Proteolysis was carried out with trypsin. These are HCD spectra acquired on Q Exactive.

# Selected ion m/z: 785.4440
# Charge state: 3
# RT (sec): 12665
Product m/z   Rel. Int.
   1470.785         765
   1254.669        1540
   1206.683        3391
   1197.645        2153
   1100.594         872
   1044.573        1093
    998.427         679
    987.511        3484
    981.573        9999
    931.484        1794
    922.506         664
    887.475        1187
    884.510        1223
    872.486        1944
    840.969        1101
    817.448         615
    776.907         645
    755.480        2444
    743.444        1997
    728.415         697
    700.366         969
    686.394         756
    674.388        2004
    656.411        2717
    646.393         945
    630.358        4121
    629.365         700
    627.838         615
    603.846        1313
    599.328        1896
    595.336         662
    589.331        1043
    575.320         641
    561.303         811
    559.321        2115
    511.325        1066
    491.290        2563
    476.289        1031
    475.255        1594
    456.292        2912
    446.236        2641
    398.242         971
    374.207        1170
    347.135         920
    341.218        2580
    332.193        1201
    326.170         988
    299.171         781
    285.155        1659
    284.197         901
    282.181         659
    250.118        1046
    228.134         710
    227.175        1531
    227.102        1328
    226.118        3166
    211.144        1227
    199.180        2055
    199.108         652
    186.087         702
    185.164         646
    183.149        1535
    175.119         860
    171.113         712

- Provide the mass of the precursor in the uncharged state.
  2353.310 Da, where the mass equals 3 times (m/z − 1.00728).

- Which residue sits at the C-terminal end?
  R = arginine.

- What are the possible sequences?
  VGQILYPIYTPQPEVSIPALR [confident, 99%]

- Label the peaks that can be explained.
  {"y(1)": 175.119, "y(4)": 456.292, "y(6)": 656.411, "y(7)": 755.480, "y(9)": 981.573, "y(9)++": 491.290, "y(11)": 1206.683, "y(11)++": 603.846, "y(15)++": 840.969, "y(16)++": 922.506, "b(3)": 285.155, "b(4)": 398.242, "b(5)": 511.325, "b(6)": 674.388, "b(13)": 1470.785, "y(11)-NH3++": 595.336, "a(6)": 646.393, "internal IPA": 282.181, "internal GQI": 299.171, "internal PEV": 326.170, "internal LYP": 374.207, "internal PIYT": 475.255, "internal PIYTPQ": 700.366}